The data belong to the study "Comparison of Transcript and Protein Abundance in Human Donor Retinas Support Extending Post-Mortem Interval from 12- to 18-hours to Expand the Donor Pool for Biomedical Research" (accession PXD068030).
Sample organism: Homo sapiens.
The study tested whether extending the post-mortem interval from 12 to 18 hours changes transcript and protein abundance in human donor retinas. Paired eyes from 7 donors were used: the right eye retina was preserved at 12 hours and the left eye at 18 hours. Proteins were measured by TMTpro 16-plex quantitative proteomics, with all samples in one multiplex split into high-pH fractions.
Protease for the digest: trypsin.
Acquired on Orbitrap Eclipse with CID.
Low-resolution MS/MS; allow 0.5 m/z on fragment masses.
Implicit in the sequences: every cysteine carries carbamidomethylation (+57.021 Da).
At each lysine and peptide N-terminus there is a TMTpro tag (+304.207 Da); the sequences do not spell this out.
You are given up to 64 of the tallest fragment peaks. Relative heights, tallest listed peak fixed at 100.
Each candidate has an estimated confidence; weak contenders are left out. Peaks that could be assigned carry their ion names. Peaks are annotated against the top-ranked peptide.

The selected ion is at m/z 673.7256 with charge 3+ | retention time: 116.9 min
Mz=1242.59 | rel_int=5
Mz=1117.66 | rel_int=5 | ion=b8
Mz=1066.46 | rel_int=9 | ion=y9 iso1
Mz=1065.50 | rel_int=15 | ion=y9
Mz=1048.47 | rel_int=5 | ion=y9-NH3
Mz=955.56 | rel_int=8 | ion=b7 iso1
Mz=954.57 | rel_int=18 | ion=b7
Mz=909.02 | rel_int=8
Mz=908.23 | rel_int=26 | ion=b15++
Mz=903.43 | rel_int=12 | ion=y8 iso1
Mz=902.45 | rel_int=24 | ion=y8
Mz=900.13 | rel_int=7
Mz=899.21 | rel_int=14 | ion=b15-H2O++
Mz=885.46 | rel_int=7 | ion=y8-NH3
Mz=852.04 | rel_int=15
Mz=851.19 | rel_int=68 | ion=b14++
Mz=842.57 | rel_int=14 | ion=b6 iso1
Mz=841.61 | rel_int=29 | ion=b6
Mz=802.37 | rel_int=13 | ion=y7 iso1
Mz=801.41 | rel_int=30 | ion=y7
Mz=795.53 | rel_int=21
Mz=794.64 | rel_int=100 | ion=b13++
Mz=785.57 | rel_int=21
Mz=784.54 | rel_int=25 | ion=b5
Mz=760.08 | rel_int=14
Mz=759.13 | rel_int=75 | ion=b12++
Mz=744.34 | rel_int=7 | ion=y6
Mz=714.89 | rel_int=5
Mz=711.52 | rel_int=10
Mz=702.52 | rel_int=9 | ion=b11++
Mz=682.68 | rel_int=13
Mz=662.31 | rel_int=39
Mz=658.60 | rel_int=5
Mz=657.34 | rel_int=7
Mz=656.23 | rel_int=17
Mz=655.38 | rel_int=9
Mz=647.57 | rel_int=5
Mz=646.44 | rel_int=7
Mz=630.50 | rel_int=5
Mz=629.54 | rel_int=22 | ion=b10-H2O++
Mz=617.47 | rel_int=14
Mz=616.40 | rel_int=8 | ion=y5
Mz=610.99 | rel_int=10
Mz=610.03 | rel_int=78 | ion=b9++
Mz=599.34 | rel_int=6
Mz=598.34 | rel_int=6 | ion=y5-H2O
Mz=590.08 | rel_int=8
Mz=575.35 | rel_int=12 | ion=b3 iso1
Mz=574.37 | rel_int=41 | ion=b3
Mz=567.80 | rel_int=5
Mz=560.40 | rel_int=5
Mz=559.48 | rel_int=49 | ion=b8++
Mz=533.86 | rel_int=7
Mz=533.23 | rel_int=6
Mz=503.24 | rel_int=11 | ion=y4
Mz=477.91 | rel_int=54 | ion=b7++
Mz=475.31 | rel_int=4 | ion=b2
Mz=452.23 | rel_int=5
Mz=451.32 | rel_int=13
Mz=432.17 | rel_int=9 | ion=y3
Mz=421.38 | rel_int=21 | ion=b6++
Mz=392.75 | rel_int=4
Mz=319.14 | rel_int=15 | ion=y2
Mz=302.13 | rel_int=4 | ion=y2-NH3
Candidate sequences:
1. AVVPLGLYTGQLALNW - 99%
Modifications: only the fixed ones | Chemical formula: C90[13C]7H152N20[15N]2O24 | Monoisotopic mass: 2018.1525 Da | Precursor error: +1.2 ppm | Bond coverage: 13 of 15 | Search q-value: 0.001 | Source protein: Translocator protein (TSPO, P30536) | Residues: 78-93 | Taxon: Homo sapiens | Neutral mass: 2018.155 Da | Stretches of unproven order: A1-V2, P4-L5